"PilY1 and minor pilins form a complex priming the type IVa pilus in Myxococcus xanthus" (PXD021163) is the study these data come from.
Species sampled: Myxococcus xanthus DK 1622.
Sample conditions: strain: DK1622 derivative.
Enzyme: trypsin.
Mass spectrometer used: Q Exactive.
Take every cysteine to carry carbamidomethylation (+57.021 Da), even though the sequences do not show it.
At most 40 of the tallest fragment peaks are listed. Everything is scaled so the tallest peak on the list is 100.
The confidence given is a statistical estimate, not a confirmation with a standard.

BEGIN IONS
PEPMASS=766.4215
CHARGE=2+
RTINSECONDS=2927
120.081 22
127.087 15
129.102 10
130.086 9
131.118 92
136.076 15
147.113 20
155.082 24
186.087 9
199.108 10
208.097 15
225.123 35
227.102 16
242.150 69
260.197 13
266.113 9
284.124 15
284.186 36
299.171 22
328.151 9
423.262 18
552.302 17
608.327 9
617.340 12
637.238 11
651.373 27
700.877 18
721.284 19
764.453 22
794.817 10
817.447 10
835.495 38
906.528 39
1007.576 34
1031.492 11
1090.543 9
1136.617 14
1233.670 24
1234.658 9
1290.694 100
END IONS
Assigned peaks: 147.11 y1 +K | 260.20 y2 +I | 423.26 y3 +Y | 552.30 y4 +E | 651.37 y5 +V | 764.45 y6 +I | 835.50 y7 +A | 906.53 y8 +A | 1007.58 y9 +T | 1136.62 y10 +E | 1233.67 y11 +P | 617.34 y11^2 | 1290.69 y12 +G | 242.15 b2 +LQ | 299.17 b3 +G | 129.10 y1-H2O | 130.09 y1-NH3 | 700.88 y13-H2O^2 | 225.12 b2-NH3 | 127.09 internal GP-CO | 155.08 internal GP | 186.09 internal QG | 199.11 internal PE-CO | 227.10 internal PE | 266.11 internal GPE-H2O | 284.12 internal GPE | 328.15 internal PET | 136.08 Imm-Y
Sequence: LQGPETAAIVEYIK (very high)
Share of listed intensity explained: 72%; Cleavages seen: 12 of 13; Source protein: cytochrome-c oxidase (coxB, Q1CZF2); Position in protein: 314-327; Observed mass: 1530.828 Da; Residues the ladder does not order: L1-Q2